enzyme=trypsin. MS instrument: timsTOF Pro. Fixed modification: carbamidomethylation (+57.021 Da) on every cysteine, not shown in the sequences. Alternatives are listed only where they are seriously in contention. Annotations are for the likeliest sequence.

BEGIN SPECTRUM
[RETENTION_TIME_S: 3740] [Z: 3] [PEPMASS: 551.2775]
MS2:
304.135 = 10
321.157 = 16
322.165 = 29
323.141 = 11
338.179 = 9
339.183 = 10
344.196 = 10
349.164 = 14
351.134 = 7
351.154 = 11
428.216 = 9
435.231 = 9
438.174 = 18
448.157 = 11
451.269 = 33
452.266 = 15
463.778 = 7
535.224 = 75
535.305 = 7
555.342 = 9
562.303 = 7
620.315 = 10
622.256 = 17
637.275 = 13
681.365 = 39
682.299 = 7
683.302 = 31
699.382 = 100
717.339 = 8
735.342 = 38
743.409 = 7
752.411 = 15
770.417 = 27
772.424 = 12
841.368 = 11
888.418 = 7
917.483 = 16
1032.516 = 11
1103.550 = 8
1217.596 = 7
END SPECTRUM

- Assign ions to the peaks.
  338.179 y2; 451.269 y3; 699.382 y5; 770.417 y6; 917.483 y7; 1032.516 y8; 1103.550 y9; 1217.596 y10; 435.231 b4; 620.315 b6; 735.342 b7; 321.157 y2-NH3; 681.365 y5-H2O; 752.411 y6-H2O; 717.339 b7-H2O; 349.164 internal-PHN; 438.174 internal-HNAD; 535.224 internal-PHNAD

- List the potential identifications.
  LSPHNADFAFTLYR
Assignment confidence: 0.99
Alternatives: none close

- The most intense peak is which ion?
  At m/z 699.382 the ion is y5, which denotes the last 5 residues (FTLYR), charge 1+.